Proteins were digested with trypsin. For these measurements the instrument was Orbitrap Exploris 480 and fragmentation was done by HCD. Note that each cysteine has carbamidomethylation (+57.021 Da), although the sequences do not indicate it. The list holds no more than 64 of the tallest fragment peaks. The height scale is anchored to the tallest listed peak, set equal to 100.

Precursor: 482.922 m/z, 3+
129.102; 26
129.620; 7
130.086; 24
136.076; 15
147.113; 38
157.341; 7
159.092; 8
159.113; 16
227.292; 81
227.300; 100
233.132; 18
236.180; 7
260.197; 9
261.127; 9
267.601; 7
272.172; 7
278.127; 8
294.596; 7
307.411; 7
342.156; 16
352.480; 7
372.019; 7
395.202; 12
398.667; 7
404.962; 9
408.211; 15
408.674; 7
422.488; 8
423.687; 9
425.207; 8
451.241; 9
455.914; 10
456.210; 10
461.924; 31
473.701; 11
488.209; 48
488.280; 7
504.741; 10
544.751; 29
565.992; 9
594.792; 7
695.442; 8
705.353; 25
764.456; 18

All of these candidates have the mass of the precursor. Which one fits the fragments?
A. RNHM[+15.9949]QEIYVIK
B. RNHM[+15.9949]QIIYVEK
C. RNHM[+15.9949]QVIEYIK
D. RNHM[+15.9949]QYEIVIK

Best fit: D
Count the b and y ions that match: 7 for A, 5 for B, 6 for C and 9 for D.

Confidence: 99%
Fragment matches:
ion	m/z
y1-H2O	129.102
y1-NH3	130.086
immonium Y	136.076
y1	147.113
y2	260.197
b4²⁺	278.127
b5²⁺	342.156
b3	408.211
b6²⁺	423.687
b7²⁺	488.209
b8²⁺	544.751
y6	764.456